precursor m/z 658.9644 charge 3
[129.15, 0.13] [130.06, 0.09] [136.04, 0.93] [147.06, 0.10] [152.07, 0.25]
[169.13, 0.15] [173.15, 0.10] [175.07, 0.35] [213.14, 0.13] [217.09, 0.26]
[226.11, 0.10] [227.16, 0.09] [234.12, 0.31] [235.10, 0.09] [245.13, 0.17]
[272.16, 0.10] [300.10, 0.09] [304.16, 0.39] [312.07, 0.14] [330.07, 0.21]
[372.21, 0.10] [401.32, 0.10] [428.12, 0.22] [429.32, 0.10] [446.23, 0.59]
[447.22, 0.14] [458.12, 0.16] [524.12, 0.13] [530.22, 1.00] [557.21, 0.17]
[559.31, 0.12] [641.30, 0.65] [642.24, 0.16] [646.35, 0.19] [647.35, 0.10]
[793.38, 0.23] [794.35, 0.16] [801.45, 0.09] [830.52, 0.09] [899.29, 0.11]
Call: IMVGS[+79.9663]TDDPSVFSLPDSK
Probability: 0.40
Could also be: IMVGSTDDPS[+79.9663]VFSLPDSK (prob. 0.35); IMVGST[+79.9663]DDPSVFSLPDSK (prob. 0.25)
Labelled peaks (top candidate):
147.06 y1
234.12 y2
175.07 y3²⁺
446.23 y4
559.31 y5
646.35 y6
793.38 y7
245.13 b2
401.32 b4
899.29 b8
129.15 y1-H2O
641.30 a6
217.09 a2 or y2-NH3
447.22 y4+i
647.35 y6+i

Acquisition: The sample is from Mus musculus. Which instrument? Orbitrap Fusion Lumos. Fragment tolerance: 0.5 m/z.